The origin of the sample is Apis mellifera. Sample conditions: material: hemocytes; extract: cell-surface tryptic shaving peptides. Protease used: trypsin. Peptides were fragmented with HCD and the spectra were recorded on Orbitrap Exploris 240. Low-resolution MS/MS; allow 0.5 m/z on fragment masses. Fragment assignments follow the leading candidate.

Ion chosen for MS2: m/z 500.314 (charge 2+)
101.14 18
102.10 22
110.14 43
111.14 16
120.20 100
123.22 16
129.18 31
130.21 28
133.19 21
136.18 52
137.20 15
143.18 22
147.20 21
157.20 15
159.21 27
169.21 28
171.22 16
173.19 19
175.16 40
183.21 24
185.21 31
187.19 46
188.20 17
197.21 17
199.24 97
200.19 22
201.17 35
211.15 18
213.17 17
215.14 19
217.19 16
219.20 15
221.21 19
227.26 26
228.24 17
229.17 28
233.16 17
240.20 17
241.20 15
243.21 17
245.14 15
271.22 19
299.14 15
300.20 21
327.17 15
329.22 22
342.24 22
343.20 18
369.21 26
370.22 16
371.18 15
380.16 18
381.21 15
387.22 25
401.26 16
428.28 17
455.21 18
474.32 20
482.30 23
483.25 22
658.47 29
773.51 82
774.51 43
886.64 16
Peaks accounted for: 175.16 [y1]; 474.32 [y4]; 658.47 [y6]; 773.51 [y7]; 886.64 [y8]; 227.26 [b2]; 342.24 [b3]; 271.22 [y2-NH3]; 199.24 [a2]; 387.22 [y3 or y7²⁺]; 774.51 [y7+i]
What it could be:
#1 IIDALSVLR (prob. 99%)
Mods: none
Formula: C45H82N12O13
Calculated monoisotopic mass: 998.6124 Da
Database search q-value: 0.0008
Residues the ladder does not order: A4-L5, S6-L8